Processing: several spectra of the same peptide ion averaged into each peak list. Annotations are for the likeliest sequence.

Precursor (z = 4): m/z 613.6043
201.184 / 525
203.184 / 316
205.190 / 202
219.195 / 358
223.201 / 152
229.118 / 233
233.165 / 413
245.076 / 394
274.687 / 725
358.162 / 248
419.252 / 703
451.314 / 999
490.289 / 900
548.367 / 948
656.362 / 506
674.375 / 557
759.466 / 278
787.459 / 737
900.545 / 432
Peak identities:
451.31	y1
548.37	y2
274.69	y2++
419.25	b1
490.29	b2
674.38	b4
787.46	b5
900.55	b6
656.36	b4-H2O
759.47	a5
229.12	internal ID
245.08	internal DE
358.16	internal IDE
What it could be:
1. (+304.21)-NAPSIIFIDEIDSIAPK(+304.21) (0.90)
Modifications: an iTRAQ 8-plex tag on the N-terminus and an iTRAQ 8-plex tag on K17 | Chemical formula: C98[13C]14H183N25[15N]2O33 | Monoisotopic mass: 2450.3882 Da | Bond coverage: 7 of 16 | Order taken from the database: P3-S4, F7-A15

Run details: Sample from Arabidopsis thaliana. Acquired with HCD fragmentation.